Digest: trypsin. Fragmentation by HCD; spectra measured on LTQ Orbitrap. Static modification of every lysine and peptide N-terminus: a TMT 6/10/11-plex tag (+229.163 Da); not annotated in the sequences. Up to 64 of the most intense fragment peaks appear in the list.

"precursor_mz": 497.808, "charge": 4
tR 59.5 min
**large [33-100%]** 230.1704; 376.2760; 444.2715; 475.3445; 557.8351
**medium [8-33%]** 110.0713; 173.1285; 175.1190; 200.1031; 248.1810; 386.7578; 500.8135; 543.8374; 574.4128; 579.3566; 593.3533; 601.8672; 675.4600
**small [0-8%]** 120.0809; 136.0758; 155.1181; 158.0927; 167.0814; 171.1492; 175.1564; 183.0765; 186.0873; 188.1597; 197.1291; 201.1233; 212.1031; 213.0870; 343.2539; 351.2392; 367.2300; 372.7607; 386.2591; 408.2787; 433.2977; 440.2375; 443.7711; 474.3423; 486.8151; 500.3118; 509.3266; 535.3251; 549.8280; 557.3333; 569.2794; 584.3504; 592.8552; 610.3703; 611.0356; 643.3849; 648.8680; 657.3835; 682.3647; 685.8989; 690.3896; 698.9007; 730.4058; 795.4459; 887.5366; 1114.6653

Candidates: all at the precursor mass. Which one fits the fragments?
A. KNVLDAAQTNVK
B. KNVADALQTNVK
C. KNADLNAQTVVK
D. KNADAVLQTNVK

The answer is C, KNADLNAQTVVK. Matched b and y ions by option: 3 for A, 3 for B, 13 for C and 6 for D.

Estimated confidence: almost certain, 99%
Assigned peaks: 444.2715 (b4 2+), 557.8351 (b6 2+), 475.3445 (y2), 376.2760 (y1), 230.1704 (intact tag), 500.8135 (b5 2+), 593.3533 (b7 2+), 574.4128 (y3), 200.1031 (int. AQ), 675.4600 (y4), 386.7578 (b3 2+), 173.1285 (int. TV-CO), 657.3835 (b8 2+), 698.9007 (b9-H2O 2+), 351.2392 (b2 2+), 1114.6653 (b6), 887.5366 (b4), 158.0927 (int. NA-CO), 584.3504 (b7-H2O 2+), 201.1233 (int. TV), 186.0873 (int. NA), 648.8680 (b8-NH3 2+)